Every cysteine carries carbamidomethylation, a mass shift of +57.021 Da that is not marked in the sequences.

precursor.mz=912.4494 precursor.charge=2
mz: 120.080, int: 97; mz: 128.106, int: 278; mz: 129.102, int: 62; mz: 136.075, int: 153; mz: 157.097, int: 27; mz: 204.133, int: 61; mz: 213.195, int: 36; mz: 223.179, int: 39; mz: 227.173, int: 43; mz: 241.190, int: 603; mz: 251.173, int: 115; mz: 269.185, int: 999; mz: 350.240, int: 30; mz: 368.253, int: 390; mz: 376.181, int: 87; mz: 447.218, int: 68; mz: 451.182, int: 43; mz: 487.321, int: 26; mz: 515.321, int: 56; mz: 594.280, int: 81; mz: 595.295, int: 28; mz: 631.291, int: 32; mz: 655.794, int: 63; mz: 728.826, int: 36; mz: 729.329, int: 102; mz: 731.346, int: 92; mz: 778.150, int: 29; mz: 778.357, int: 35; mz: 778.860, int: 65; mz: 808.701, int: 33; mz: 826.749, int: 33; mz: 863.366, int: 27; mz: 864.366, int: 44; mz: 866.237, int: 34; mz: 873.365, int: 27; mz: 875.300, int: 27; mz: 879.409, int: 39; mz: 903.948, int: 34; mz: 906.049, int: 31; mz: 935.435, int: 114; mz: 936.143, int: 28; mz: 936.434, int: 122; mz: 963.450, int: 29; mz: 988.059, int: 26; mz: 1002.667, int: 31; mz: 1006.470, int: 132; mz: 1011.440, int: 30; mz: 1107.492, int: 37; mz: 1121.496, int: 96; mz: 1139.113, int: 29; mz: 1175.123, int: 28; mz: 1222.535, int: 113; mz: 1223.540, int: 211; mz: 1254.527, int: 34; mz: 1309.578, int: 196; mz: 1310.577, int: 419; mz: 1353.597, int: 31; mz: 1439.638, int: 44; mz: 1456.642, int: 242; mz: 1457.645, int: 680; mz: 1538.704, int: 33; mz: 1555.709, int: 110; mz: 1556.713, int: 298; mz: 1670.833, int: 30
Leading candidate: [Acetyl]-LLVFSTDAGFHFAGDGK, probability 99%
Explained intensity: 60% | Source protein: Integrin beta-1 (ITGB1, P05556) | Location: 273-289 | Species: Homo sapiens | Precursor neutral mass: 1822.884 Da
Interpreted peaks: 120.080 [imm F], 128.106 [a1], 129.102 [y1-H2O], 204.133 [y2], 241.190 [a2], 251.173 [b2-H2O], 269.185 [b2], 350.240 [b3-H2O], 368.253 [b3], 376.181 [y4], 447.218 [y5], 451.182 [FSTD internal], 515.321 [b4], 594.280 [y6], 728.826 [y14++], 731.346 [y7], 778.357 [y15++], 778.860 [y15++ isotope], 935.435 [y9], 936.434 [y9 isotope], 1006.470 [y10], 1121.496 [y11], 1222.535 [y12], 1309.578 [y13], 1456.642 [y14], 1555.709 [y15]

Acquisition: Taxon: Homo sapiens. Proteolysis was carried out with trypsin. Note that fragmentation was by HCD.